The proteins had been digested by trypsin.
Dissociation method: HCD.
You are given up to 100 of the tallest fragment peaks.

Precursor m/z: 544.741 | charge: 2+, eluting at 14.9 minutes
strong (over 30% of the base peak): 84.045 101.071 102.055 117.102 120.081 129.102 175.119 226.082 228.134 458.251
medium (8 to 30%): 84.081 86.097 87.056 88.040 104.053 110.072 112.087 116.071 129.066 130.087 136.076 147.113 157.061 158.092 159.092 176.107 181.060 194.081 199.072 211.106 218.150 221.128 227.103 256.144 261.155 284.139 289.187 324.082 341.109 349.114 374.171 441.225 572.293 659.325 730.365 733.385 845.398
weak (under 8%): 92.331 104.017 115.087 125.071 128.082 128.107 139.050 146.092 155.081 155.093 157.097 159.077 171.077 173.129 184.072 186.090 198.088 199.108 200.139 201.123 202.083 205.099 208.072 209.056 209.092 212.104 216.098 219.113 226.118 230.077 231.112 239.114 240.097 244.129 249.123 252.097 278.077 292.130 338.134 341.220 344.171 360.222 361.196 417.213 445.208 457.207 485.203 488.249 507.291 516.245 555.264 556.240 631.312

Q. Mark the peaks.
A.
84.045: imm E-18
87.056: imm N
88.040: imm D
102.055: a1
112.087: imm R-17
158.092: y1-17
159.092: imm W
175.119: y1
216.098: a2
226.082: b2-18
341.109: b3-18
344.171: y2-17
361.196: y2
441.225: y3-17
458.251: y3
555.264: y4-17
572.293: y4
659.325: y5
730.365: y6
845.398: y7

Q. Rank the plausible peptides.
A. ENDASNPWR
Estimated confidence: 0.99
Competing matches: none found

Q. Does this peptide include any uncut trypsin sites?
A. Zero missed sites.

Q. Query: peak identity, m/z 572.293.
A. The ion observed at m/z 572.293 is y4. It represents the last 4 residues (NPWR), charge 1+.